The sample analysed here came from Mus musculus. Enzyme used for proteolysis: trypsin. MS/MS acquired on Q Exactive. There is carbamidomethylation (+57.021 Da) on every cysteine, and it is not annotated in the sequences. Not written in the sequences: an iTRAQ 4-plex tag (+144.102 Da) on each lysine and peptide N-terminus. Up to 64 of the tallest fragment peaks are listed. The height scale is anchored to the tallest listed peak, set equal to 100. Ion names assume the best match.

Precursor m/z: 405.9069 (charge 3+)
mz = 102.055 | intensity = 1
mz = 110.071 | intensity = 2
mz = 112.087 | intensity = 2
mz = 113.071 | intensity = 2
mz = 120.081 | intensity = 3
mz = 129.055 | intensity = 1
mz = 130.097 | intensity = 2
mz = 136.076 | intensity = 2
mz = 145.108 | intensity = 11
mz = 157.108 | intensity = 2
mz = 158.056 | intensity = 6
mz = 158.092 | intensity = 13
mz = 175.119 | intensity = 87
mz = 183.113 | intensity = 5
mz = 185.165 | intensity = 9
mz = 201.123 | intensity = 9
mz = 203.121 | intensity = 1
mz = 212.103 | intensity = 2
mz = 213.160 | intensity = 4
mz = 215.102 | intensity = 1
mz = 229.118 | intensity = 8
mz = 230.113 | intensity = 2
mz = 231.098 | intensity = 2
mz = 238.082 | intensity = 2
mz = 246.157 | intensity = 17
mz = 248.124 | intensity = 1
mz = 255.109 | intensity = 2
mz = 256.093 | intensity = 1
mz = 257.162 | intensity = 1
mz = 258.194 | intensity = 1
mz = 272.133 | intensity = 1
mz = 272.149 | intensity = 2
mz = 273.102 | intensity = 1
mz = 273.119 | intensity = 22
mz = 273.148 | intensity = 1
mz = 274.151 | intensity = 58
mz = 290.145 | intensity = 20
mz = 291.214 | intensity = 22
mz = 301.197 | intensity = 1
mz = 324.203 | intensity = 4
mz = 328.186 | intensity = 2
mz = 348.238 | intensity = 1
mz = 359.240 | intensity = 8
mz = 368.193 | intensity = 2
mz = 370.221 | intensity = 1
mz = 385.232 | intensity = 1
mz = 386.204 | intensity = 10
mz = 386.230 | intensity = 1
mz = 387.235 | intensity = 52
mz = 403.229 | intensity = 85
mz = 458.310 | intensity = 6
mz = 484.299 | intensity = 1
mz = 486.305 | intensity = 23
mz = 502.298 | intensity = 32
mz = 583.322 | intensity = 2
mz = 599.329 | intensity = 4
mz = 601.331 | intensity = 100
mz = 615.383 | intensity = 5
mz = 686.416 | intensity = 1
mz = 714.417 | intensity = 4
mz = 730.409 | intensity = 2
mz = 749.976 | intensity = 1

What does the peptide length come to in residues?
The peptide is 9 residues long.

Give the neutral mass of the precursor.
1214.699 Da. Working: subtract the proton mass 1.00728 from the m/z, then multiply by 3.

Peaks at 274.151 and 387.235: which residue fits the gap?
A gap of 113.084 fits leucine or isoleucine (L/I), residue mass 113.084.

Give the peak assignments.
| m/z | ion |
|---|---|
| 175.119 | y(1) |
| 290.145 | y(2) |
| 403.229 | y(3) |
| 502.298 | y(4) |
| 615.383 | y(5) |
| 730.409 | y(6) |
| 274.151 | b(1) |
| 387.235 | b(2) |
| 486.305 | b(3) |
| 601.331 | b(4) |
| 714.417 | b(5) |
| 157.108 | y(1)-H2O |
| 158.092 | y(1)-NH3 |
| 272.133 | y(2)-H2O |
| 273.119 | y(2)-NH3 |
| 386.204 | y(3)-NH3 |
| 583.322 | b(4)-H2O |
| 246.157 | a(1) |
| 359.240 | a(2) |
| 458.310 | a(3) |
| 686.416 | a(5) |
| 185.165 | int IV-CO |
| 201.123 | int DL-CO |
| 213.160 | int IV |
| 215.102 | int VD |
| 229.118 | int DL |
| 328.186 | int IVD |
| 102.055 | E immonium |
| 112.087 | R-NH3 immonium |
| 145.108 | tag ion |

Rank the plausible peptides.
EIVDLVLDR (0.99)

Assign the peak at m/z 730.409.
m/z 730.409: y(6), the last 6 residues (DLVLDR), charge 1+.

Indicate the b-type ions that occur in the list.
b1, b2, b3, b4 and b5.